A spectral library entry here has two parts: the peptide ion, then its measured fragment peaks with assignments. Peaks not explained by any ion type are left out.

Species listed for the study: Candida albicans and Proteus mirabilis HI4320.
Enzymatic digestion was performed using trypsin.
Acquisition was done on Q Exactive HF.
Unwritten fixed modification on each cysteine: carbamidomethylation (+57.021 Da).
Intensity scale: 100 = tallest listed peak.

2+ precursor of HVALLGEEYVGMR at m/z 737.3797
'136.076' '27' <immonium Y>
'143.118' '7' <int. VA-CO>
'158.092' '7' <y1-NH3>
'171.113' '7' <int. VA>
'175.119' '23' <y1>
'187.073' '4' <int. GE>
'209.140' '100' <a2>
'237.135' '50' <b2>
'284.197' '7' <int. VAL>
'290.161' '29' <b3-H2O>
'308.172' '16' <b3>
'421.254' '11' <b4>
'625.312' '11' <y5>
'754.349' '9' <y6>
'940.425' '26' <y8>
'1053.498' '9' <y9>
'1166.585' '15' <y10>
'1237.630' '53' <y11>
'1336.684' '8' <y12>
Probability correct: 0.99

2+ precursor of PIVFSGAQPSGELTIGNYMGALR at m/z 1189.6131
'120.081' '14' <immonium F>
'136.074' '5' <immonium Y>
'175.119' '23' <y1>
'183.149' '78' <a2>
'185.129' '4' <int. AL>
'200.104' '4' <int. AQ>
'211.144' '100' <b2>
'213.159' '4' <int. IV>
'216.095' '5' <int. SGA>
'219.150' '6' <int. VF-CO>
'235.108' '6' <int. FS>
'242.149' '6' <int. GAL>
'247.144' '7' <int. VF>
'310.212' '65' <b3>
'344.157' '10' <int. SGAQ>
'363.167' '8' <int. FSGA>
'371.156' '7' <int. PSGE>
'416.262' '10' <y4>
'429.285' '11' <a4>
'457.280' '11' <b4>
'530.277' '5' <y5-NH3>
'547.303' '10' <y5>
'644.376' '10' <a7>
'672.365' '16' <b7>
'710.362' '5' <y6>
'800.427' '4' <b8>
'881.424' '23' <y8>
'994.511' '10' <y9>
'1095.553' '9' <y10>
'1208.644' '13' <y11>
'1394.696' '5' <y13>
'1395.703' '5' <y13 M+1>
'1481.725' '4' <y14>
'1561.782' '6' <y15-NH3>
'1578.802' '70' <y15>
'1689.808' '7' <y16-NH3>
'1706.824' '6' <y16>
'1834.885' '9' <y18>
'1921.925' '8' <y19>
'2069.041' '5' <y20>
Probability correct: 0.99